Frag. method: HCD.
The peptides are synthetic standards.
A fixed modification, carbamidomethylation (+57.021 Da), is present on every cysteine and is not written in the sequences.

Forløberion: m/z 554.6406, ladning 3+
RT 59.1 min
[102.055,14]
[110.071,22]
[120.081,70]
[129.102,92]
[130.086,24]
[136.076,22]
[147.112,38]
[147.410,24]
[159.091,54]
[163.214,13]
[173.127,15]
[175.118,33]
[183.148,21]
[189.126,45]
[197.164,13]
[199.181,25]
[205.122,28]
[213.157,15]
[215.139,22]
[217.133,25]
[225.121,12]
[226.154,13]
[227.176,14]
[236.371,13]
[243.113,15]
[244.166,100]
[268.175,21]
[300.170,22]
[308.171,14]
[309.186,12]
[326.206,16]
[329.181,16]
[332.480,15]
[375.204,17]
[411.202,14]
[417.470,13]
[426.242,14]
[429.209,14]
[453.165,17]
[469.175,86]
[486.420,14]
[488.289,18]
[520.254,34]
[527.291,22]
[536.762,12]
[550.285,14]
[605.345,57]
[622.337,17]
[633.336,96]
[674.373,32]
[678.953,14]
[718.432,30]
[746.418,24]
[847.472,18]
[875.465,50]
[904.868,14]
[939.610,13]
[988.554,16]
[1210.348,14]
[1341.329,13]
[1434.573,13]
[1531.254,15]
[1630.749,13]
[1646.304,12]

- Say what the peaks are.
  147.112 y1; 244.166 y2; 375.204 y3; 488.289 y4; 674.373 y5; 520.254 b4; 633.336 b5; 746.418 b6; 875.465 b7; 988.554 b8; 129.102 y1-H2O; 130.086 y1-NH3; 226.154 y2-H2O; 329.181 y5-NH3^2; 308.171 b5-H2O^2; 605.345 a5; 847.472 a7; 102.055 imm E; 120.081 imm F; 159.091 imm W

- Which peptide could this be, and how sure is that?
  REFSLIELWLMPK [99%]